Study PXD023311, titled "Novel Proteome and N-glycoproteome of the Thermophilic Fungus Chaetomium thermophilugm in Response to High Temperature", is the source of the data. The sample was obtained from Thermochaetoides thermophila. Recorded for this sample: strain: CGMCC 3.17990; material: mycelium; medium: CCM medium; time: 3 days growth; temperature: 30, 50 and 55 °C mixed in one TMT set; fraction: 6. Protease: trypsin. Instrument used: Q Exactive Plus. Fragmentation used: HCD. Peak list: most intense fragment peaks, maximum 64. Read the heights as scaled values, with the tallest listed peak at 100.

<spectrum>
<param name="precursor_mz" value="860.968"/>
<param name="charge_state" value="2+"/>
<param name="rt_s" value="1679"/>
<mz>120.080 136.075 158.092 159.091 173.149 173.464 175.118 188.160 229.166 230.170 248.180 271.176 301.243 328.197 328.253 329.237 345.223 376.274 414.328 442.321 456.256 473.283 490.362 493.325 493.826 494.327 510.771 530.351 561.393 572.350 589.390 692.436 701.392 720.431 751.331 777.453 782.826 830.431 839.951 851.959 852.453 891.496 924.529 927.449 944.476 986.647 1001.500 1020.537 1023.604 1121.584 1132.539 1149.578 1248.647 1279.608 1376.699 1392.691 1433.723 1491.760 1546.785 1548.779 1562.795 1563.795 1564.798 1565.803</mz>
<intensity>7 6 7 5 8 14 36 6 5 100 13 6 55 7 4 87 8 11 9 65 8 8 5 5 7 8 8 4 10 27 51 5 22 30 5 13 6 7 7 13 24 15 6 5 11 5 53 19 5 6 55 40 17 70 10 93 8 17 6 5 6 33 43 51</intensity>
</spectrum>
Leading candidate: [+229.1629]-VLFMGNEEVQGIR, 99%
Elemental formula: C73[13C]4H126N19[15N]O22S
Monoisotopic mass: 1719.9181 Da
Explained intensity: 77%
Protein: Bud site selection protein (CTHT_0035890, G0S724)
Protein positions: 245-257
Precursor neutral mass: 1719.921 Da
Order taken from the database: none
Fragment assignments:
175.118,y1
345.223,y3
473.283,y4
572.350,y5
701.392,y6
830.431,y7
944.476,y8
1001.500,y9
1132.539,y10
1279.608,y11
1392.691,y12
329.237,b1
442.321,b2
589.390,b3
720.431,b4
777.453,b5
891.496,b6
1020.537,b7
1149.578,b8
1248.647,b9
1376.699,b10
1433.723,b11
158.092,y1-NH3
271.176,y2-NH3
328.197,y3-NH3
456.256,y4-NH3
927.449,y8-NH3
301.243,a1
414.328,a2
561.393,a3
692.436,a4
1121.584,a8
851.959,precursor-H2O++
852.453,precursor-NH3++
120.080,F immonium
230.170,whole tag